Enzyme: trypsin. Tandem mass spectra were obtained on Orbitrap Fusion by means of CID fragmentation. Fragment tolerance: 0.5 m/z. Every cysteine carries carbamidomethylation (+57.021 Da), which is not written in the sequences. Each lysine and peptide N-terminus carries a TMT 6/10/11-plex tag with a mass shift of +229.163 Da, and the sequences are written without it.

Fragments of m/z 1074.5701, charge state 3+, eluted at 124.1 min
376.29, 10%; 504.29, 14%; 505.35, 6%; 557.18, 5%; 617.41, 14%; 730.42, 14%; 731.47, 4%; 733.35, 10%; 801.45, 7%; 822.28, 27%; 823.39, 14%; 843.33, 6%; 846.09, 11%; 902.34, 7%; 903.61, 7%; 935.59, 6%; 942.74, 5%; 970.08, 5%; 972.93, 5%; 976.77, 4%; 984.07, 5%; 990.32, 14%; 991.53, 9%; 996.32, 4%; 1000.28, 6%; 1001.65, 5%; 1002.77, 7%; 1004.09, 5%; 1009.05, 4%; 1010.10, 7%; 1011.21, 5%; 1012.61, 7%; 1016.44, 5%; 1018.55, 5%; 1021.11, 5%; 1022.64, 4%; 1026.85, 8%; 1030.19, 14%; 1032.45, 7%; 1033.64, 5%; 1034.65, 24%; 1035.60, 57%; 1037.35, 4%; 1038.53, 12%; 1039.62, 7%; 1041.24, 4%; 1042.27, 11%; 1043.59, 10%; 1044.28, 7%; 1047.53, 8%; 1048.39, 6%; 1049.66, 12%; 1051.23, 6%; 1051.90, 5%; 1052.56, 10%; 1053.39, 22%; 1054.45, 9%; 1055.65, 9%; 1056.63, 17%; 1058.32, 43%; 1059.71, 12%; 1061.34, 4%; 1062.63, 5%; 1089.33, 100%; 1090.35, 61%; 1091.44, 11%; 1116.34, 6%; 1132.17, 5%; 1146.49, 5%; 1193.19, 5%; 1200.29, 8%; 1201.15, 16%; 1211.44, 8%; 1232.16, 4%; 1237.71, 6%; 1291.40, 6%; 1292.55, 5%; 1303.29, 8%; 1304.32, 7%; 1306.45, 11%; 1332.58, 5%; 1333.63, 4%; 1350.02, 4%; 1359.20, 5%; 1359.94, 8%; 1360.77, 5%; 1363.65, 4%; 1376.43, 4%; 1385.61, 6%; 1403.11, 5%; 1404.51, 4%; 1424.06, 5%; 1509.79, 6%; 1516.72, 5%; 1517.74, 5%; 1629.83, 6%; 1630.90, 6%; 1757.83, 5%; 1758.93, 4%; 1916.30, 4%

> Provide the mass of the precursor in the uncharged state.
Taking the proton mass 1.00728 off the m/z and then multiplying by 3 gives 3220.688 Da.

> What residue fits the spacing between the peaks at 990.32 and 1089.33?
Gap: 99.01 | Match: valine (V) | Residue mass: 99.07

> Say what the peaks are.
376.29 y1 +K, 504.29 y2 +Q, 617.41 y3 +L, 730.42 y4 +L, 801.45 y5 +A, 1509.79 y11, 970.08 y15 2+, 1018.55 y16 2+ +P, 557.18 b4, 822.28 b7 +PPA, 990.32 b9 +PA, 1089.33 b10 +V, 1211.44 b22 2+, 1359.94 b25 2+ +ALL, 1012.61 y7-H2O, 733.35 b6-H2O, 1058.32 y17-H2O 2+ or y17-NH3 2+, 505.35 y2 M+1, 731.47 y4 M+1, 823.39 b7 M+1, 1090.35 b10 M+1

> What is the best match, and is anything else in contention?
AAQGPPAPAVPPNTDVM(ox)ACTQTALLQK (confidence 99%)

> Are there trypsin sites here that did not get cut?
No missed cleavages.

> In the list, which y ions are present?
y1, y2, y3, y4, y5, y11, y15 and y16.

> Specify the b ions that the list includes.
b4, b7, b9, b10, b22 and b25.

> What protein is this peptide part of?
Protein ZNRD2 (ZNRD2, O60232), residues 134 to 160.